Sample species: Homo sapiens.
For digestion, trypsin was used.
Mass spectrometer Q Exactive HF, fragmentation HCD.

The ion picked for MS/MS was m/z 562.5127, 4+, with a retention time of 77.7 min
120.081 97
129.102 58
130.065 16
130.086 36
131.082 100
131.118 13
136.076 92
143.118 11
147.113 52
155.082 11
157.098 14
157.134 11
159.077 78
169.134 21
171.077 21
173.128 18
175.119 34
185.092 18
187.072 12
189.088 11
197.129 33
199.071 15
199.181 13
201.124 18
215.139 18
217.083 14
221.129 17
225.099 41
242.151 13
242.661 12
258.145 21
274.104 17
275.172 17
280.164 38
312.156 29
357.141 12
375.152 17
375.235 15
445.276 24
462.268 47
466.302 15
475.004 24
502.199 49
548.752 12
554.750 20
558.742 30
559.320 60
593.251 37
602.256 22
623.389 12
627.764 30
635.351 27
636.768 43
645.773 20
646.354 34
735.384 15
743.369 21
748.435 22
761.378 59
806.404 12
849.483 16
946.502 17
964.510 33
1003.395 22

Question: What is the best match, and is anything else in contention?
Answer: SHDFYSHELSSPVDSPSSLR, near certain, 99%

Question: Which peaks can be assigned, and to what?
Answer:
120.081 immonium F
136.076 immonium Y
157.098 internal-SP-CO
169.134 internal-PV-CO
173.128 internal-LS-CO
175.119 y(1)
185.092 internal-SP
197.129 internal-PV
201.124 internal-LS
225.099 b(2)
280.164 y(5)++
312.156 internal-PVD
375.235 y(3)
462.268 y(4)
502.199 b(8)++
558.742 b(9)++
559.320 y(5)
593.251 b(10)-H2O++
602.256 b(10)++
636.768 b(11)-H2O++
645.773 b(11)++
646.354 y(6)
743.369 y(7)-H2O
761.378 y(7)
1003.395 b(8)

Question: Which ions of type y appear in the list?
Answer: y1, y3, y4, y5, y6 and y7.

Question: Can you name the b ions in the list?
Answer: b2, b8, b9, b10 and b11.

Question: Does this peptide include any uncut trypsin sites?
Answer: No.

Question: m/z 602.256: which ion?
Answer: At m/z 602.256 the ion is b(10)++, which denotes the first 10 residues (SHDFYSHELS), charge 2+.